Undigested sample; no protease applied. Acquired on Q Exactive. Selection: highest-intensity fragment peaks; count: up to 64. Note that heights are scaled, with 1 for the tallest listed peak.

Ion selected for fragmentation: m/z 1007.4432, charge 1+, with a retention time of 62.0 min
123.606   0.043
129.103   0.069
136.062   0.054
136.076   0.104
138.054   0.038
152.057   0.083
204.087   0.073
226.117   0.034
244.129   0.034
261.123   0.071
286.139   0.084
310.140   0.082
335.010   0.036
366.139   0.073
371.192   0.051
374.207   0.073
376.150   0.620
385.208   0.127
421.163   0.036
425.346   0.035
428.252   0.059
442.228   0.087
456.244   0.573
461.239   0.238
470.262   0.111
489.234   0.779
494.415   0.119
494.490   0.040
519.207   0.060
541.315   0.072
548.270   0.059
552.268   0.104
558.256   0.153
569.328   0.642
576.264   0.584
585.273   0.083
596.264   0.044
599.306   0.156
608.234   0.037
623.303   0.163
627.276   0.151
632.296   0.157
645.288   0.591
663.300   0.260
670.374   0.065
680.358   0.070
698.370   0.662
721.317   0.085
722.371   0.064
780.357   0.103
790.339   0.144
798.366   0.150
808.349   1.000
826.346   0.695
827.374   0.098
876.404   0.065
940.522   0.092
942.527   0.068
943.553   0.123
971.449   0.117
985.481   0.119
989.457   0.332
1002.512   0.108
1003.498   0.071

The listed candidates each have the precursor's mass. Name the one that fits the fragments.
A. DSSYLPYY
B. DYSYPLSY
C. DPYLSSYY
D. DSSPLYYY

Candidate C.

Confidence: 0.99
What each peak is: 808.349 is b7-H2O+, 489.234 is b4+, 376.150 is b3+, 645.288 is b6-H2O+, 576.264 is b5+, 663.300 is b6+, 461.239 is a4+, 632.296 is y5+, 558.256 is b5-H2O+, 136.076 is imm Y, 374.207 is internal PYL, 261.123 is internal PY, 519.207 is y4+, 548.270 is a5+
Likely interfering peptide: DAVVALEQY/1 at m/z 1007.51, with 286.139 is b3+, 310.140 is y2+, 385.208 is b4+, 456.244 is b5+, 552.268 is y4+, 569.328 is b6+, 623.303 is y5+, 698.370 is b7+, 722.371 is y6+